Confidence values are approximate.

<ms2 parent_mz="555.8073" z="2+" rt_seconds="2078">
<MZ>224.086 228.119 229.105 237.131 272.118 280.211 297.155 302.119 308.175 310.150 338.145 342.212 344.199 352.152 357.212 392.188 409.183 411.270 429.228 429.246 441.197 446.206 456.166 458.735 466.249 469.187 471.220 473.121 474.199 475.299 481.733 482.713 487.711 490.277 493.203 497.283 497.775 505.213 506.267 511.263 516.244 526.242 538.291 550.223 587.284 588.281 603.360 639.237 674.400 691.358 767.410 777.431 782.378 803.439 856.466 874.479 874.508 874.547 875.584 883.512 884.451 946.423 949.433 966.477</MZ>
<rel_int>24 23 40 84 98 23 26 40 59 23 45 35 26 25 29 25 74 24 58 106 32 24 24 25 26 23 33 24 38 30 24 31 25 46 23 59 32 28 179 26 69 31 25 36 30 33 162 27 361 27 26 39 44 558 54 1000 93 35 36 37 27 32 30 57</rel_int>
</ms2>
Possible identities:
1. VHAEAIMALR, 0.99
Elemental formula: C48H83N15O13S; Calculated mass: 1109.6015 Da; Precursor mass error: -1.4 ppm; Backbone bonds with an ion: 6 of 9
Peaks accounted for: y4+ at 490.28; y5+ at 603.36; y6+ at 674.40; y7+ at 803.44; y8+ at 874.48; y9++ at 506.27; b2+ at 237.13; b3+ at 308.18; y3-NH3+ at 342.21; y8-H2O+ at 856.47; y8-NH3++ at 429.23; int. HAE at 338.15; int. HAEA at 409.18

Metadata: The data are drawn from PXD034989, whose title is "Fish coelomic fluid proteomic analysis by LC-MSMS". The digestion used trypsin. Recorded on timsTOF Pro.